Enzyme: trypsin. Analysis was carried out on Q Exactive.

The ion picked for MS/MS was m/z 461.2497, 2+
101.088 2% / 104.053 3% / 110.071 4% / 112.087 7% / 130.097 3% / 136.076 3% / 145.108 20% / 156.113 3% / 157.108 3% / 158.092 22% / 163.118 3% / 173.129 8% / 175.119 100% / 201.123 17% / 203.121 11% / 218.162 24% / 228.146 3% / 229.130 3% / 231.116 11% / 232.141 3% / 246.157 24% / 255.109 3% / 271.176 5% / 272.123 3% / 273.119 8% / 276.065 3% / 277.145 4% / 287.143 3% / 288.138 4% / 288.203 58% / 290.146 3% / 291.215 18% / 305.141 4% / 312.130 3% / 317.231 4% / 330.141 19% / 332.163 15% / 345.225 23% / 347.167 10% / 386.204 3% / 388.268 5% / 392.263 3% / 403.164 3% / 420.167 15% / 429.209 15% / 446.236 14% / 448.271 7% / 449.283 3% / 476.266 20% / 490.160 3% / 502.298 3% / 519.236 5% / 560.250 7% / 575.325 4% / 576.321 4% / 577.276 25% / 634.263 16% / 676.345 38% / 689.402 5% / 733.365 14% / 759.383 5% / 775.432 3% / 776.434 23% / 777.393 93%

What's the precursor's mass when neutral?
920.485 Da, calculated as (m/z − 1.00728) × 2.

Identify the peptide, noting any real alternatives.
[iTRAQ4plex]-TVMVGDR
Estimated probability: 99%

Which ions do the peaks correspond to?
imm. M = 104.05, imm. R-NH3 = 112.09, cleaved tag = 145.11, y(1)-H2O = 157.11, y(1)-NH3 = 158.09, y(1) = 175.12, int VM-CO = 203.12, a(1) = 218.16, int VM = 231.12, b(1) = 246.16, int VGD = 272.12, y(2)-NH3 = 273.12, int MVG = 288.14, y(2) = 290.15, a(2) = 317.23, y(3)-NH3 = 330.14, b(2) = 345.23, y(3) = 347.17, int MVGD = 403.16, y(4)-NH3 = 429.21, y(4) = 446.24, a(3) = 448.27, b(3) = 476.27, y(5)-NH3 = 560.25, y(5) = 577.28, y(6) = 676.35

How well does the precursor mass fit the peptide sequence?
Calculation gives m/z 461.2508, hence an error of -2.5 ppm.

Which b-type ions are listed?
b1, b2 and b3.